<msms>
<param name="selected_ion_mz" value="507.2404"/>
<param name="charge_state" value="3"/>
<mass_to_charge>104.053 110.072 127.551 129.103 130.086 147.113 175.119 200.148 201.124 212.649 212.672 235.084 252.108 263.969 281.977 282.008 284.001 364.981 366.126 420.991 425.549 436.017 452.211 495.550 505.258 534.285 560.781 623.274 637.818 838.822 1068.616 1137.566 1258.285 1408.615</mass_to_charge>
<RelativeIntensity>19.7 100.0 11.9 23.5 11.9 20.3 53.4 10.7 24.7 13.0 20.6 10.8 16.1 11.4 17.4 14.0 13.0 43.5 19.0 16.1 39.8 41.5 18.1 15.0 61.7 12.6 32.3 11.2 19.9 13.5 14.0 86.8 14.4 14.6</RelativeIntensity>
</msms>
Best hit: MNHQFSSLERDR - highly likely
PTMs: none | Formula: C62H98N22O21S | Calculated mass: 1518.6998 Da | Mass error: -0.3 ppm | Cleavages seen: 4 of 11 | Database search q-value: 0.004 | Precursor neutral mass: 1518.699 Da | Residues whose order the peaks leave open: M1-N2, F5-D11
Assignments:
110.072,H immonium
1137.566,y9
505.258,y8++
175.119,y1
425.549,y10+++
560.781,y9-NH3++
201.124,SL internal
637.818,y10++
104.053,M immonium
366.126,b3-NH3
252.108,NH internal

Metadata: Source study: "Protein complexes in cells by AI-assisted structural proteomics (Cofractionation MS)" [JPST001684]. Species: Bacillus subtilis subsp. subtilis str. 168. Conditions of this sample: strain: 168. Proteins were proteolysed with trypsin. Instrument used: Q Exactive.